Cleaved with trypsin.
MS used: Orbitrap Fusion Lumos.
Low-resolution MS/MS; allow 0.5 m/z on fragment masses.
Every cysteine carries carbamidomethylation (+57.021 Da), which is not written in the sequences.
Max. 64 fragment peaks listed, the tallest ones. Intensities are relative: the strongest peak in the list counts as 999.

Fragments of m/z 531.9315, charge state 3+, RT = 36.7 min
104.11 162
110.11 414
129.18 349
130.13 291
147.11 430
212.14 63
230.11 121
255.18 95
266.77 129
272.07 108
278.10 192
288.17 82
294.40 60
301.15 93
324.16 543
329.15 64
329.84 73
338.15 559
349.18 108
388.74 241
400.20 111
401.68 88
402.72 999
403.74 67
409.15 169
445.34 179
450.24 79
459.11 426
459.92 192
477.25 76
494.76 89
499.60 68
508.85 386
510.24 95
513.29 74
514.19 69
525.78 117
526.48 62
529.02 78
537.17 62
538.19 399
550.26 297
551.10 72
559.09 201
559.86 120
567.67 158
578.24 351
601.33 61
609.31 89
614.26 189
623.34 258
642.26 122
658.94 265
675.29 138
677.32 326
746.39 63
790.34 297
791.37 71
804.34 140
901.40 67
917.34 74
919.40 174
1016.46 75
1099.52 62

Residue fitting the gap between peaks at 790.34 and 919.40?
The two peaks differ by 129.06; this matches glutamate (E), residue mass 129.04.

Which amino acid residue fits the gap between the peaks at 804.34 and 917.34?
The gap comes to 113.00. The residue that fits is leucine or isoleucine (L/I), residue mass 113.08.

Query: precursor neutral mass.
Take the m/z, subtract 1.00728, multiply what remains by 3, and you get 1592.773 Da.

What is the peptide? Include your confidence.
DRHEHELVTQAMK [very high]

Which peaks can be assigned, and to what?
- immonium M, 104.11
- immonium H, 110.11
- y1, 147.11
- b2, 272.07
- y2, 278.10
- b5^2, 338.15
- y3, 349.18
- b6^2, 402.72
- b3, 409.15
- b7-18^2, 450.24
- b7^2 or y4-18, 459.11
- y4, 477.25
- b8-18^2, 499.60
- b8^2, 508.85
- a4, 510.24
- y9^2, 529.02
- b4, 538.19
- b9-18^2, 550.26
- b9^2, 559.09
- y5, 578.24
- b10-18^2, 614.26
- b10^2, 623.34
- b11^2, 658.94
- b5, 675.29
- y6, 677.32
- y7, 790.34
- y7 iso1, 791.37
- b6, 804.34
- y8-18, 901.40
- b7, 917.34
- y8, 919.40
- b8, 1016.46
- b9-18, 1099.52

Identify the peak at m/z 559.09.
mz=559.09; ion=b9^2; description=the first 9 residues (DRHEHELVT), charge 2+